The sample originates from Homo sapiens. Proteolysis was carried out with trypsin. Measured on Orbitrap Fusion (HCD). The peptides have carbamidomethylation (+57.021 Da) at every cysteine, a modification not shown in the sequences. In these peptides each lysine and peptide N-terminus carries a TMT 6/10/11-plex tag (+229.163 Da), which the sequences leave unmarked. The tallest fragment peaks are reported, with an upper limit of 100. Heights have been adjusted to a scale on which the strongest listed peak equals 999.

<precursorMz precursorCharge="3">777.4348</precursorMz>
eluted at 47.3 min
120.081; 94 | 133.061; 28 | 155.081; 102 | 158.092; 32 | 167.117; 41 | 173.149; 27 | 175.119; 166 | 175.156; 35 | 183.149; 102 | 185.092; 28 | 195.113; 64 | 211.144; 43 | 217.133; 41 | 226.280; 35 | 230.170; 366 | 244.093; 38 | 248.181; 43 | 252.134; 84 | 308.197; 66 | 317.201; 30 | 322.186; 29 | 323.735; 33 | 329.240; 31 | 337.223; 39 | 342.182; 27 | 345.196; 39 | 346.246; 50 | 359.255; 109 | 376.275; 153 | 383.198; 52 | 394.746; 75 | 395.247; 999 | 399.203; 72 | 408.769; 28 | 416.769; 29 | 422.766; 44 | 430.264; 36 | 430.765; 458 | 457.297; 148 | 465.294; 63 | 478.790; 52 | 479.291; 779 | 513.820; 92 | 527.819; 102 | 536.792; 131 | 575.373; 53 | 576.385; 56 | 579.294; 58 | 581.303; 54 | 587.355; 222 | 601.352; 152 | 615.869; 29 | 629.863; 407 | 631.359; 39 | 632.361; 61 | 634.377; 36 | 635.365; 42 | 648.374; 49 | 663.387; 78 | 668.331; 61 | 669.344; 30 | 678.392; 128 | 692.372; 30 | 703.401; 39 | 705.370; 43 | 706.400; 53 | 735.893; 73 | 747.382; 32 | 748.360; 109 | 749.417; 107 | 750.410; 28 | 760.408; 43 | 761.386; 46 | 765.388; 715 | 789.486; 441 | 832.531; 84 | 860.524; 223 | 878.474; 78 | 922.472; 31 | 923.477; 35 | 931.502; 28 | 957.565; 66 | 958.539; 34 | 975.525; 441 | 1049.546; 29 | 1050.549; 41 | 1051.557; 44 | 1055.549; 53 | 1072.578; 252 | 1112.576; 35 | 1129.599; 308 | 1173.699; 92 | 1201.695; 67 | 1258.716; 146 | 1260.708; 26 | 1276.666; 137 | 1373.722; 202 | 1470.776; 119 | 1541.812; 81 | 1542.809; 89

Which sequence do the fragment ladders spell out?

The precursor, m/z 777.4348 with charge state 3+, has neutral mass 2329.283 Da.

The y ladder begins at 19.018 (water plus a proton) and is read from the C-terminus:
y1 175.119: +156.101 = R
y2 322.186: +147.067 = F
y? 581.303: +259.117 = a gap (could be C(+57.02) + V, or M + Q, in either order)
y? 668.331: +87.028 = S
y? 765.388: +97.057 = P
y? 878.474: +113.086 = L/I
y? 975.525: +97.051 = P
y? 1072.578: +97.053 = P
y? 1129.599: +57.021 = G
y? 1276.666: +147.067 = F
y? 1373.722: +97.056 = P
y? 1470.776: +97.054 = P
y? 1541.812: +71.036 = A
MH+ minus the last y ion: 788.48 = a gap, not read here

We read the b series from the N-terminus, starting from a proton (1.007):
b1 317.201: +316.194 = S with the terminal +229.16
b3 789.486: +472.285 = a gap (could be D + K(+229.16), in either order)
b4 860.524: +71.038 = A
b? 1201.695: +341.171 = a gap, not read here
b? 1258.716: +57.021 = G

What the steps support is S<gap 472.285>APPFGPPLPS<gap 259.117>FR; they leave the rest open. L = Leu or Ile.

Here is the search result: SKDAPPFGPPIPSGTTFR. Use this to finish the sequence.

- K(+229.16)D: calculated 472.285, observed 472.285
- GTT: calculated 259.117, observed 259.117
Its calculated mass is 2329.284 Da, and the precursor gives 2329.283.

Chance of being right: 0.99
Peaks accounted for:
- 120.081: Imm-F
- 155.081: internal GP
- 158.092: y1-NH3
- 167.117: internal PP-CO
- 175.119: y1
- 183.149: internal PI-CO
- 185.092: internal PS
- 195.113: internal PP
- 211.144: internal PI
- 230.170: intact tag
- 252.134: internal GPP
- 308.197: internal PPI
- 317.201: b1
- 322.186: y2
- 342.182: internal PPF
- 383.198: y7++
- 395.247: b3++
- 399.203: internal PPFG
- 430.765: b4++
- 479.291: b5++
- 527.819: b6++
- 536.792: y10++
- 581.303: y5
- 601.352: b7++
- 629.863: b8++
- 668.331: y6
- 678.392: b9++
- 735.893: y14++
- 747.382: y7-H2O
- 748.360: y7-NH3
- 765.388: y7
- 789.486: b3
- 832.531: a4
- 860.524: b4
- 878.474: y8
- 975.525: y9
- 1055.549: y10-NH3
- 1072.578: y10
- 1112.576: y11-NH3
- 1129.599: y11
- 1173.699: a7
- 1201.695: b7
- 1258.716: b8
- 1276.666: y12
- 1373.722: y13
- 1470.776: y14
- 1541.812: y15
- 1542.809: y15 M+1